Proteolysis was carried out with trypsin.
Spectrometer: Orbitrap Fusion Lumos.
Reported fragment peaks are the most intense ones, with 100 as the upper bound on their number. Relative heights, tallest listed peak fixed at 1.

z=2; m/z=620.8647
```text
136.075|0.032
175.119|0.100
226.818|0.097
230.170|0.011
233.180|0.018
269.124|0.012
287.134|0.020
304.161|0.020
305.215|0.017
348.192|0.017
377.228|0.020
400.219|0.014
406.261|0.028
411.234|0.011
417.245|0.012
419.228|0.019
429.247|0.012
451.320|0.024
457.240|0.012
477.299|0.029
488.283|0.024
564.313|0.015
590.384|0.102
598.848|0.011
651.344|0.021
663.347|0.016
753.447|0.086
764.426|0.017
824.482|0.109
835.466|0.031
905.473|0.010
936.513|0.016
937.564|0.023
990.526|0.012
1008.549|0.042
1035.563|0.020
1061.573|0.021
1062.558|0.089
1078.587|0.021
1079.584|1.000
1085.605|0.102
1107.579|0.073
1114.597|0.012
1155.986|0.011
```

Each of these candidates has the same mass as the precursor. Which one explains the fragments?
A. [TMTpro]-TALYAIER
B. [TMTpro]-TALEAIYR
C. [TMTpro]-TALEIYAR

A. b and y ions with a match: 13 for A, 7 for B and 7 for C.

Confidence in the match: 0.99
Fragment ions: 175.119 -> y1; 304.161 -> y2; 417.245 -> y3; 488.283 -> y4; 651.344 -> y5; 764.426 -> y6; 835.466 -> y7; 406.261 -> b1; 477.299 -> b2; 590.384 -> b3; 753.447 -> b4; 824.482 -> b5; 937.564 -> b6; 287.134 -> y2-NH3; 400.219 -> y3-NH3; 348.192 -> internal-ALY; 419.228 -> internal-ALYA; 136.075 -> imm Y; 305.215 -> tag ion